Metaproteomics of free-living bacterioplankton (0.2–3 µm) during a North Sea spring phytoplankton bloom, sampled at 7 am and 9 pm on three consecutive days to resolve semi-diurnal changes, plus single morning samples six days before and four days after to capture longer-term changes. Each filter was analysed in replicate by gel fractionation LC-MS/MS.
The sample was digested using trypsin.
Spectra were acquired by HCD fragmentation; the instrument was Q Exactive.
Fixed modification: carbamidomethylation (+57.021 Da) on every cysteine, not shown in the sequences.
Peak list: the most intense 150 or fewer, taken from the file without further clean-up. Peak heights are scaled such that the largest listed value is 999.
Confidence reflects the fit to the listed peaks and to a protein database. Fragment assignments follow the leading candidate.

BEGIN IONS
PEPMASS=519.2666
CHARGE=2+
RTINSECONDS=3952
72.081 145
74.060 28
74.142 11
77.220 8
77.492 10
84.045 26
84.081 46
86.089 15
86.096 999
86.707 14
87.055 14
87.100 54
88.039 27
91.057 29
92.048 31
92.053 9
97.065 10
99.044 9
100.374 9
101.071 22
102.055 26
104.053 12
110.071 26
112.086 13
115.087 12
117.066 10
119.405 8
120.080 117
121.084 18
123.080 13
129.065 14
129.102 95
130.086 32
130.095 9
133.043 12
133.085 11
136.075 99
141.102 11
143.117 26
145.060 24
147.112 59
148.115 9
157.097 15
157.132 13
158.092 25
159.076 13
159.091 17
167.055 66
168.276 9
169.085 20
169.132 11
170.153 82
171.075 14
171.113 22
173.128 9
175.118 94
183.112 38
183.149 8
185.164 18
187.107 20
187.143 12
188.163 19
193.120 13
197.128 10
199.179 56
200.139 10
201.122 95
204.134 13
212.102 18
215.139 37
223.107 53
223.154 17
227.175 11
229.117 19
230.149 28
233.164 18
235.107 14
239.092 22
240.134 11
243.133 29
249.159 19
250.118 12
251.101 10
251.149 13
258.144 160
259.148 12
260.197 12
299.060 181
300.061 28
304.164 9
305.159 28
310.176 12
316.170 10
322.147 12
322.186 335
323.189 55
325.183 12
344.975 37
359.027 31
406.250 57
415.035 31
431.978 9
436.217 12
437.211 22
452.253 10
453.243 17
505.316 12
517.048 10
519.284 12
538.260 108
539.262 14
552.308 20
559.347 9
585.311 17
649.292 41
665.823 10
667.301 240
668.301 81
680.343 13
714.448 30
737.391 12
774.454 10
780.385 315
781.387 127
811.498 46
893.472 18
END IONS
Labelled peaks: 175.118 -> y(1), 322.186 -> y(2), 437.211 -> y(3), 538.260 -> y(4), 667.301 -> y(5), 780.385 -> y(6), 893.472 -> y(7), 145.060 -> b(2), 258.144 -> b(3), 158.092 -> y(1)-NH3, 305.159 -> y(2)-NH3, 649.292 -> y(5)-H2O, 240.134 -> b(3)-H2O, 117.066 -> a(2), 230.149 -> a(3), 143.117 -> int(GI-CO), 171.113 -> int(GI), 199.179 -> int(II-CO), 215.139 -> int(IE-CO), 227.175 -> int(II), 243.133 -> int(IE), 74.060 -> Imm-T, 84.045 -> Imm-E-H2O, 86.096 -> Imm-L/I, 102.055 -> Imm-E, 112.086 -> Imm-R-NH3, 120.080 -> Imm-F, 87.100 -> Imm-L/I 13C, 121.084 -> Imm-F 13C, 259.148 -> b(3) 13C, 323.189 -> y(2) 13C, 539.262 -> y(4) 13C, 668.301 -> y(5) 13C, 781.387 -> y(6) 13C
Peptide matches:
1. SGIIETN(+0.98)FR	confident, 99%
Modifications: deamidation on N7
Precursor error: -0.3 ppm
Explained intensity: 59%
Bonds covered: 7 of 8
Residues whose order the peaks leave open: S1-G2